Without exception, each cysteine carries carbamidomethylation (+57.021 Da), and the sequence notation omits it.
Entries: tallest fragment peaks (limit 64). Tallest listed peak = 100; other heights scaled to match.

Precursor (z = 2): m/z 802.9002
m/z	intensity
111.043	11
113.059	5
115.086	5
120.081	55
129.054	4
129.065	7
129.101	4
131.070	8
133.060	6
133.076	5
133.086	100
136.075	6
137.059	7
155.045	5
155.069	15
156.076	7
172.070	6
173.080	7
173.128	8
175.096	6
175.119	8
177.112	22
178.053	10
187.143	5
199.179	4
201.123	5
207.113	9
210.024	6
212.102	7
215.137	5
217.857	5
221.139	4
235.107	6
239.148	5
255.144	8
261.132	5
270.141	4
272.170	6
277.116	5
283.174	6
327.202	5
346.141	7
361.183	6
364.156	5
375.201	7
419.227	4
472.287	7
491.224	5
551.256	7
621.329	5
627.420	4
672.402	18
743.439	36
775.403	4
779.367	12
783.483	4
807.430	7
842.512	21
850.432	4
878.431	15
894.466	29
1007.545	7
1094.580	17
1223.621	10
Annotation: 175.12: y1 +R, 361.18: y3 +GE, 621.33: y5 +IF, 807.43: y7 +SV, 894.47: y8 +S, 1007.55: y9 +I, 1094.58: y10 +S, 1223.62: y11 +E, 235.11: b2 +FS, 491.22: y4-NH3, 207.11: a2, 120.08: immonium F
Sequences that fit:
  FSFESISSVIFGER, probability 99%
Mods: none
Elemental formula: C74H109N17O23
Calculated monoisotopic mass: 1603.7882 Da
Share of listed intensity explained: 25%
Bond coverage: 9 of 13
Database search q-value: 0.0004
Source protein: Cholesterol side-chain cleavage enzyme, mitochondrial (Cyp11a1, Q9QZ82)
Protein's organism: Mus musculus
Precursor neutral mass: 1603.786 Da
Order not shown by the fragments: F1-S2, S8-V9, I10-F11, G12-E13

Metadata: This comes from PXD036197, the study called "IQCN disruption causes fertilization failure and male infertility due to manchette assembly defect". Species of origin: Mus musculus. Recorded for this sample: strain: C57BL/6J; material: testis; time: 8 weeks of age; extract: calmodulin immunoprecipitation eluate. Enzymatic digestion was performed using trypsin. These spectra were measured on Q Exactive HF. Charge deconvolution was applied to those fragments whose charge was readable.